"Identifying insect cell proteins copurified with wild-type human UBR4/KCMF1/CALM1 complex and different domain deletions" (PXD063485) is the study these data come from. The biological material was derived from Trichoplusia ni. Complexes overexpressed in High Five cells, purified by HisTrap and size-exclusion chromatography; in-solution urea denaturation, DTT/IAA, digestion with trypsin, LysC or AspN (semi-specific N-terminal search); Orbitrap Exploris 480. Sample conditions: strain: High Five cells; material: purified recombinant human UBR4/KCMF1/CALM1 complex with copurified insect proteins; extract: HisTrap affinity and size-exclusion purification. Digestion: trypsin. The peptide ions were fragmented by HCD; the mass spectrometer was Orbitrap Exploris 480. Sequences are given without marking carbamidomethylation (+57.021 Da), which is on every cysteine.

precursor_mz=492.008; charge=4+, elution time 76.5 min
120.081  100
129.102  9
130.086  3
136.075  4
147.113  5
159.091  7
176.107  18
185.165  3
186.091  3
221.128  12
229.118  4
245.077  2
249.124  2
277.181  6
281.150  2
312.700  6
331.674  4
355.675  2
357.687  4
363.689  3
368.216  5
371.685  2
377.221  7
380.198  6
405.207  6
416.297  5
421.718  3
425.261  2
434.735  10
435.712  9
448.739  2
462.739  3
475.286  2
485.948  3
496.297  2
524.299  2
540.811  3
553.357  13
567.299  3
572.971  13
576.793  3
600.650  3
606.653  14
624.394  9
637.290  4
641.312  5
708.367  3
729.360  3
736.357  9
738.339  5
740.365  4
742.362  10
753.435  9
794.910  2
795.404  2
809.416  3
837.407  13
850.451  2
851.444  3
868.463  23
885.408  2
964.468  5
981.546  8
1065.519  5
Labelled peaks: 147.113 y1 +K; 416.297 y3 +RI; 553.357 y4 +H; 277.181 y4^2+; 624.394 y5 +A; 312.700 y5^2+; 753.435 y6 +E; 377.221 y6^2+; 868.463 y7 +D; 434.735 y7^2+; 981.546 y8 +I; 540.811 y9^2+ +V; 572.971 y13^3+; 606.653 y14^3+ +T; 249.124 b2 +FT; 885.408 b6; 129.102 y1-H2O; 130.086 y1-NH3; 368.216 y6-H2O^2+; 850.451 y7-H2O; 736.357 b5-H2O; 221.128 a2; 229.118 internal ID; 245.077 internal DE; 637.290 internal WRYM; 120.081 imm. F; 136.075 imm. Y; 159.091 imm. W
Possible sequences:
- FTWRYMVIDEAHRIK, probability 99%
Formula: C91H137N25O22S | Theoretical neutral mass: 1964.0091 Da | Bond coverage: 10 of 14 | From protein: Chromatin-remodeling complex ATPase chain Iswi isoform X1 (LOC113508326, A0A7E5X3T9) | Location: 253-267 | Species: Trichoplusia ni | Observed mass: 1964.003 Da | Residues whose order the peaks leave open: W3-M6, R13-I14